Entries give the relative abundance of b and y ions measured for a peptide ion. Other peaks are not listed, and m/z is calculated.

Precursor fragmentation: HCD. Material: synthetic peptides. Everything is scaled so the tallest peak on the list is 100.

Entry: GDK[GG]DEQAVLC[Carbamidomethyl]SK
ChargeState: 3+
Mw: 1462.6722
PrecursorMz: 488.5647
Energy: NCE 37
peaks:
147.113 12 "y1+"
173.056 8 "b2+"
234.145 44 "y2+"
254.133 1 "y4++"
303.668 2 "y5++"
330.135 5 "b5++"
394.175 88 "y3+"
415.194 16 "b3+"
507.260 100 "y4+"
530.221 12 "b4+"
606.328 44 "y5+"
659.263 12 "b5+"
677.365 32 "y6+"
787.322 5 "b6+"
805.424 2 "y7+"
858.359 4 "b7+"

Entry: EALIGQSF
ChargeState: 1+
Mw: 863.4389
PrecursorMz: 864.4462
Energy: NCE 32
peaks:
166.086 14 "y1+"
201.087 81 "b2+"
253.118 25 "y2+"
314.171 100 "b3+"
381.177 9 "y3+"
427.255 14 "b4+"
438.198 9 "y4+"
484.277 5 "b5+"
551.282 11 "y5+"
664.366 5 "y6+"

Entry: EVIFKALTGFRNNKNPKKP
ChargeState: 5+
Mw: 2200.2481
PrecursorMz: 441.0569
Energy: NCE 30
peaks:
116.071 100 "y1+"
229.118 19 "b2+"
235.160 14 "y4++"
244.166 29 "y2+"
292.182 7 "y5++"
372.261 7 "y3+"
414.907 3 "y10+++"
433.914 14 "y11+++"
467.597 39 "y12+++"
469.313 36 "y4+"
505.291 13 "y13+++"
528.970 40 "y14+++"
571.669 32 "y15+++"
583.356 10 "y5+"
620.692 14 "y16+++"
621.857 4 "y10++"
650.368 16 "y11++"
653.371 14 "b17+++"
691.409 4 "y18+++"
700.891 43 "y12++"
757.434 8 "y13++"
792.952 15 "y14++"

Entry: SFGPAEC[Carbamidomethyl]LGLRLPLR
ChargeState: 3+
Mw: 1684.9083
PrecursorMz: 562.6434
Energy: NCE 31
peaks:
175.119 3 "y1+"
235.108 7 "b2+"
292.129 3 "b3+"
385.256 1 "y3+"
412.777 1 "y7++"
469.319 2 "y8++"
549.334 9 "y9++"
613.856 14 "y10++"
649.374 28 "y11++"
697.900 27 "y12++"
726.411 100 "y13++"
799.945 1 "y14++"

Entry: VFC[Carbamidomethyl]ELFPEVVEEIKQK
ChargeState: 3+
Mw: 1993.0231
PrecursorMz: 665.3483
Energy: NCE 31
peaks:
147.113 7 "y1+"
247.144 34 "b2+"
275.171 8 "y2+"
387.721 2 "y6++"
403.266 13 "y3+"
407.175 15 "b3+"
437.256 9 "y7++"
486.790 4 "y8++"
516.350 10 "y4+"
536.217 5 "b4+"
551.311 3 "y9++"
599.838 100 "y10++"
645.393 12 "y5+"
649.301 7 "b5+"
673.372 64 "y11++"
729.914 27 "y12++"
774.436 25 "y6+"
794.435 30 "y13++"
796.370 11 "b6+"
873.504 30 "y7+"
874.450 59 "y14++"
947.985 8 "y15++"
972.572 14 "y8+"
1022.465 4 "b8+"
1101.615 9 "y9+"
1198.668 91 "y10+"
1345.736 15 "y11+"
1458.820 3 "y12+"

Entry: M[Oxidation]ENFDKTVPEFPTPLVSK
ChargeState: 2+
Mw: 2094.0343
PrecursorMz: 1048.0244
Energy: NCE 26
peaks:
234.145 11 "y2+"
277.085 3 "b2+"
333.213 7 "y3+"
391.128 3 "b3+"
538.197 5 "b4+"
543.350 27 "y5+"
653.224 14 "b5+"
741.451 25 "y7+"
781.319 9 "b6+"
881.921 2 "b15++"
882.366 12 "b7+"
888.519 10 "y8+"
909.985 10 "y16++"
931.456 6 "b16++"
974.972 3 "b17++"
981.435 79 "b8+"
1114.614 100 "y10+"
1207.530 9 "b10+"
1213.683 13 "y11+"
1314.730 15 "y12+"
1354.598 13 "b11+"
1442.825 7 "y13+"
1552.699 6 "b13+"

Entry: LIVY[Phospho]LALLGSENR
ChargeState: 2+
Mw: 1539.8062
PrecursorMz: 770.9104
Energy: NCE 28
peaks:
175.119 3 "y1+"
227.175 34 "b2+"
289.162 5 "y2+"
326.244 13 "b3+"
505.237 11 "y4+"
562.258 100 "y5+"
569.273 31 "b4+"
657.826 20 "y11++"
675.342 66 "y6+"
682.358 12 "b5+"
753.395 39 "b6+"
788.426 49 "y7+"
859.463 54 "y8+"
866.479 22 "b7+"
972.547 34 "y9+"
1215.577 34 "y10+"
1314.645 31 "y11+"

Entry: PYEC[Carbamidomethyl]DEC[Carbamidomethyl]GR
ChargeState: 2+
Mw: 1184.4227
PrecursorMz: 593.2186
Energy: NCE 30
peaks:
175.119 4 "y1+"
232.140 4 "y2+"
261.123 35 "b2+"
390.166 15 "b3+"
392.171 9 "y3+"
398.639 2 "y6++"
521.214 18 "y4+"
544.692 7 "y8++"
550.197 3 "b4+"
636.241 15 "y5+"
665.224 5 "b5+"
796.271 48 "y6+"
925.314 100 "y7+"
1088.377 61 "y8+"

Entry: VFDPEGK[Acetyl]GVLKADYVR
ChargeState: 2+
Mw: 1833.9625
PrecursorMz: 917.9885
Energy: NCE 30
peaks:
175.119 7 "y1+"
247.144 4 "b2+"
274.187 1 "y2+"
362.171 6 "b3+"
437.251 15 "y3+"
552.278 4 "y4+"
595.848 2 "y10++"
623.315 12 "y5+"
624.359 12 "y11++"
688.880 4 "y12++"
737.407 100 "y13++"
751.410 11 "y6+"
794.920 15 "y14++"
815.393 5 "b7+"
864.494 16 "y7+"
868.454 4 "y15++"
872.415 2 "b8+"
963.562 4 "y8+"
971.483 3 "b9+"
1020.584 26 "y9+"
1190.689 5 "y10+"
1247.711 11 "y11+"
1376.753 3 "y12+"
1398.726 2 "b13+"
1473.806 8 "y13+"
1588.833 3 "y14+"